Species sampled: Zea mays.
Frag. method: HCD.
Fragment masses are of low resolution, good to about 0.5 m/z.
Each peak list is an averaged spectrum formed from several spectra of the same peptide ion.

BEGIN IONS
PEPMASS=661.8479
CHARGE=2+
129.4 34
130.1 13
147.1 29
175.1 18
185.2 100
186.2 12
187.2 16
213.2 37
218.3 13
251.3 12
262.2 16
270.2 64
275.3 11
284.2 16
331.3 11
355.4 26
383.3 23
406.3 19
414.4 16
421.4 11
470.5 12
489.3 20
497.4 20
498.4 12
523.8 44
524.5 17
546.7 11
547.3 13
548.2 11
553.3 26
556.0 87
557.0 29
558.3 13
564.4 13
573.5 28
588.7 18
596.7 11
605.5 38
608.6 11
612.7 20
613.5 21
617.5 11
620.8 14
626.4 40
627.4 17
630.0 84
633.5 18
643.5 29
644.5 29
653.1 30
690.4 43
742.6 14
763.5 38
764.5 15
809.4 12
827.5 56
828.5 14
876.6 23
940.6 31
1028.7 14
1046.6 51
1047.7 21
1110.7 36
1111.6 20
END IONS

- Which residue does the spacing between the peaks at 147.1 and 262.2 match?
  The gap comes to 115.1. The residue that fits is aspartate (D), residue mass 115.0.

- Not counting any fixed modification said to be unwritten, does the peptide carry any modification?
  Yes. Mods: oxidation on M8.

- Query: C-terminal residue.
  It is lysine (K).

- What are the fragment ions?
  147.1 [y1], 262.2 [y2], 406.3 [y4], 553.3 [y5], 690.4 [y6], 827.5 [y7], 414.4 [y7++], 940.6 [y8], 1110.7 [y10], 556.0 [y10++], 605.5 [y11++], 213.2 [b2], 270.2 [b3], 383.3 [b4], 633.5 [b6], 130.1 [y1-NH3], 331.3 [y3-H2O], 809.4 [y7-H2O], 185.2 [a2], 355.4 [a4], 653.1 [parent-H2O++], 828.5 [y7 isotope], 1111.6 [y10 isotope]

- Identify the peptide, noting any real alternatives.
  LVGLLHHM(+15.99)GSDK 0.99

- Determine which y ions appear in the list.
  y1, y2, y4, y5, y6, y7, y8, y10 and y11.